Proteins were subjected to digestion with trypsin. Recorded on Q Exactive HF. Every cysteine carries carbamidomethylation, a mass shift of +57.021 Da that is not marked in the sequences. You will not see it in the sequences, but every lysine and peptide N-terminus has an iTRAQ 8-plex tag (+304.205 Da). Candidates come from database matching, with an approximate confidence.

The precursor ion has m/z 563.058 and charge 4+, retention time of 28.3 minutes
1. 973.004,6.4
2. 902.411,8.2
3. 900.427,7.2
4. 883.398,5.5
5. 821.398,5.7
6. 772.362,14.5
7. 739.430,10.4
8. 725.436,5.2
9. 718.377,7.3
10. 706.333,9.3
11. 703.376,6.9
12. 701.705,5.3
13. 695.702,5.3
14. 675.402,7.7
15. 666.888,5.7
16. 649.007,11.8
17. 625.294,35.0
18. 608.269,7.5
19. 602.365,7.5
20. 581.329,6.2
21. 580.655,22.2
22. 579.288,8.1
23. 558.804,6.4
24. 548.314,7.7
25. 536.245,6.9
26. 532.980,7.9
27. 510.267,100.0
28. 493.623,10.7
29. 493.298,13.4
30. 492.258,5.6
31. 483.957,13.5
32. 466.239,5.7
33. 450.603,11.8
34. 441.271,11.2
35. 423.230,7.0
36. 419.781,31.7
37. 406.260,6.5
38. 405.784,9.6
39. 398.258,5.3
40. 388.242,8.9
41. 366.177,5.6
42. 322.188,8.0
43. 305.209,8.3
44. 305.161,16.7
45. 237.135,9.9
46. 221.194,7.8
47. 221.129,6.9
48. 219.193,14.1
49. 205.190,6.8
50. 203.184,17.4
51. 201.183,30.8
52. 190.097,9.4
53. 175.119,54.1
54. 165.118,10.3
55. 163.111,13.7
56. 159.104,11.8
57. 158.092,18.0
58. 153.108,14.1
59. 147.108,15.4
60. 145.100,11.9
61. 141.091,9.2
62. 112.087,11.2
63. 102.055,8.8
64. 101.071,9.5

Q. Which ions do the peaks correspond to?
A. 175.119 y1 +R; 322.188 y2 +F; 423.230 y3 +T; 510.267 y4 +S; 625.294 y5 +N(+0.98); 772.362 y6 +F; 900.427 y7 +Q; 706.333 y11++; 406.260 b1 +T; 419.781 b2++ +K; 675.402 b6++; 450.603 b6+++; 739.430 b7++ +Q; 580.655 b9+++ +FN(+0.98); 158.092 y1-NH3; 305.161 y2-NH3; 492.258 y4-H2O; 608.269 y5-NH3; 883.398 y7-NH3; 602.365 b5-NH3++; 666.888 b6-NH3++; 558.804 p-NH3++++; 101.071 immonium Q; 102.055 immonium E; 112.087 immonium R-NH3

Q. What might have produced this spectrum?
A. {"TKPREEQFN(+0.98)STFR": 0.99}

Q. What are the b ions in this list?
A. b1, b2, b6, b7 and b9.

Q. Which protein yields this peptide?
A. Ig-like domain-containing protein (A0A452F074), residues 180 to 192 (shared; other genes: 3).